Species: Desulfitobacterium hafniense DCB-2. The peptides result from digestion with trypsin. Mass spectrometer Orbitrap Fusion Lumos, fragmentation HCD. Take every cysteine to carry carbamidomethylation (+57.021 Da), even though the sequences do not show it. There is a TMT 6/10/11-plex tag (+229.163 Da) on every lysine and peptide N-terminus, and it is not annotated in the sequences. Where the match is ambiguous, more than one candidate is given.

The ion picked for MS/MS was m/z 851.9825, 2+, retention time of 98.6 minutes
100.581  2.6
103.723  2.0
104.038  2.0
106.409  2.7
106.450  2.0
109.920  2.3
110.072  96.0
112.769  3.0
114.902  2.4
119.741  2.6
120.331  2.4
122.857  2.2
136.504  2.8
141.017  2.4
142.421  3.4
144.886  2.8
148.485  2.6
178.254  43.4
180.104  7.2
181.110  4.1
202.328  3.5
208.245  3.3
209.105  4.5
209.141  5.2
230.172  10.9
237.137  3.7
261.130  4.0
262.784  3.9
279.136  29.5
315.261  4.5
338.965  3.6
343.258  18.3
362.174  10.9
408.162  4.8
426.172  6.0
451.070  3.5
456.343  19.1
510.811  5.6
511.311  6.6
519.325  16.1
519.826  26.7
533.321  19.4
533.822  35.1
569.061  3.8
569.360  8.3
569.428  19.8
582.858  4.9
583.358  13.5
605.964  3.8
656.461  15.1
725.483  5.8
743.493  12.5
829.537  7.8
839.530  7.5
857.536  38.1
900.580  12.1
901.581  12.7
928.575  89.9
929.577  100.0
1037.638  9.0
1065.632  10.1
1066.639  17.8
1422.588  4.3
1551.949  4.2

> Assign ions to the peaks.
b7 isotope (929.58) | imm(H) (110.07) | b7 (928.58) | b6 (857.54) | y2 (279.14) | b3 (569.43) | b8^2+ (533.32) | b2 (456.34) | b1 (343.26) | b4 (656.46) | a7 isotope (901.58) | b5 (743.49) | a7 (900.58) | y3-CH4SO (362.17) | cleaved tag (230.17) | b8 (1065.63) | a8 (1037.64) | a6 (829.54) | b6-H2O (839.53) | y3 (426.17) | b5-H2O (725.48) | int HV-CO (209.14) | b9^2+ (582.86) | y3-H2O (408.16) | a1 (315.26) | int AH (209.11) | int AH-CO (181.11) | int IM[Oxidation] (261.13) | int HV (237.14)

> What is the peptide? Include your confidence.
1. LLISSNAHVIM[Oxidation]PY (near certain)